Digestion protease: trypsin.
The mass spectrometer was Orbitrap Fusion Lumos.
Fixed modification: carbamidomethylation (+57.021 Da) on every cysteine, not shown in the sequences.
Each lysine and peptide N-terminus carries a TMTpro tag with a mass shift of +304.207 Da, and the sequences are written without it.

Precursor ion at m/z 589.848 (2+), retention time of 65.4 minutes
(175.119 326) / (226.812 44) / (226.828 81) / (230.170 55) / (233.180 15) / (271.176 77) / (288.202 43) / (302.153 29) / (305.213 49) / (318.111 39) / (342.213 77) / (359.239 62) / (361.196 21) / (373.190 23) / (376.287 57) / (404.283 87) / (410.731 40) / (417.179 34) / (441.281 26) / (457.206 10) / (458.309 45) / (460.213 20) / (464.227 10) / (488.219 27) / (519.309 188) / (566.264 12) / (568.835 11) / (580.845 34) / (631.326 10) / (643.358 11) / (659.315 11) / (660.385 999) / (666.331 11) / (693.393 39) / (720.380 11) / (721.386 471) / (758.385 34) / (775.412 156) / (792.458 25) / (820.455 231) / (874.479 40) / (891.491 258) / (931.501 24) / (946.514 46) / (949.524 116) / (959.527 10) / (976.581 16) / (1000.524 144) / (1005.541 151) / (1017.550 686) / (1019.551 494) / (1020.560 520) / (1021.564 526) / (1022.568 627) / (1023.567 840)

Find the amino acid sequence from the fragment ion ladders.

Since the precursor at m/z 589.848 has charge 2+, its neutral mass is 1177.681 Da.

Start at 19.018 (water plus a proton) and follow the y series from the C-terminus:
y1 175.119: +156.101 = R
y2 288.202: +113.083 = L/I
y3 359.239: +71.037 = A
y4 458.309: +99.070 = V
y6 660.385: +202.076 = a gap that fits A + M, or D + S, or T + T (order open)
y7 775.412: +115.027 = D
From the last y ion to the intact peptide (MH+): 403.28 = V with the terminal +304.21

The b ions, taken from the N-terminus, build up from a proton (1.007):
b1 404.283: +403.276 = V with the terminal +304.21
b2 519.309: +115.026 = D
b4 721.386: +202.077 = a gap that fits A + M, or D + S, or T + T (order open)
b5 820.455: +99.069 = V
b6 891.491: +71.036 = A
From the last b ion to the whole peptide (MH+ - H2O): 269.19 = a gap that fits L/I + R (order open)

These singly charged ions give only part of the sequence: VD{202.077}VALR. Any L could be I.

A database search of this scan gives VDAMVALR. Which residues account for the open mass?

202.077 Da is AM, whose residues add up to 202.078.
The whole peptide comes to 1177.681 Da, against 1177.681 measured.

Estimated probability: 99%
Fragment matches:
* 175.119 = y1
* 288.202 = y2
* 359.239 = y3
* 458.309 = y4
* 660.385 = y6
* 775.412 = y7
* 404.283 = b1
* 519.309 = b2
* 721.386 = b4
* 820.455 = b5
* 891.491 = b6
* 271.176 = y2-NH3
* 342.213 = y3-NH3
* 441.281 = y4-NH3
* 643.358 = y6-NH3
* 758.385 = y7-NH3
* 376.287 = a1
* 693.393 = a4
* 792.458 = a5
* 580.845 = parent-H2O 2+
* 302.153 = int(AMV)
* 318.111 = int(DAM)
* 373.190 = int(AMVA)
* 417.179 = int(DAMV)
* 305.213 = whole tag